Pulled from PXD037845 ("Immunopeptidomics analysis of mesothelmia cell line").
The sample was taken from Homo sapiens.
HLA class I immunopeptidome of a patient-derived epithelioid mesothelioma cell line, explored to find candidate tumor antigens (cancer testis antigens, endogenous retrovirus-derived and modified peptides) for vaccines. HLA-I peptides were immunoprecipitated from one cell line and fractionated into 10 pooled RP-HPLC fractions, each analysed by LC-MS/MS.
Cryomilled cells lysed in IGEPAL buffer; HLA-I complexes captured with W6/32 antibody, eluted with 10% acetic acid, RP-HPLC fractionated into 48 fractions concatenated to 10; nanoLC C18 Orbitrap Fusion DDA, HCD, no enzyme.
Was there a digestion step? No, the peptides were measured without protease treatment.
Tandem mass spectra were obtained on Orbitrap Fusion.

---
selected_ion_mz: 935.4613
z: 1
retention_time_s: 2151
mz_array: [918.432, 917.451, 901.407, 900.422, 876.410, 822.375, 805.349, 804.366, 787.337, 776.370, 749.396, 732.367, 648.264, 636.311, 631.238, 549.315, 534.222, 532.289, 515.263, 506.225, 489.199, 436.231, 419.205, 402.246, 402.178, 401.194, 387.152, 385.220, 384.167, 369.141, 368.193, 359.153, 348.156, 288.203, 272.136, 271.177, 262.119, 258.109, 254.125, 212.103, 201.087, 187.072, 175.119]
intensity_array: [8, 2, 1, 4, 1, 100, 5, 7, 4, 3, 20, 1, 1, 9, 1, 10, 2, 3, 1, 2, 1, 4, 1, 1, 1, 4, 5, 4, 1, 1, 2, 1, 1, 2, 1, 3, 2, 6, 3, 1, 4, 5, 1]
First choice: GEAEFNRI - 99%
Mods: none
Elemental formula: C40H62N12O14
Theoretical neutral mass: 934.4508 Da
Explained intensity: 35%
Bonds covered: 6 of 7
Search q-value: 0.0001
Protein: Alpha-actinin-4 (ACTN4, O43707)
Protein positions: 807-814
Organism: Homo sapiens
Neutral mass: 934.454 Da
Stretches of unproven order: G1-E2
Assignments: [(187.072, "b2"), (258.109, "b3"), (288.203, "y2"), (348.156, "int AEF"), (369.141, "b4-H2O"), (387.152, "b4"), (402.246, "y3"), (506.225, "a5"), (532.289, "y4-NH3"), (534.222, "b5"), (549.315, "y4"), (631.238, "b6-NH3"), (648.264, "b6"), (732.367, "y6-NH3"), (749.396, "y6"), (776.370, "a7"), (787.337, "b7-NH3"), (804.366, "b7"), (917.451, "precursor-H2O"), (918.432, "precursor-NH3")]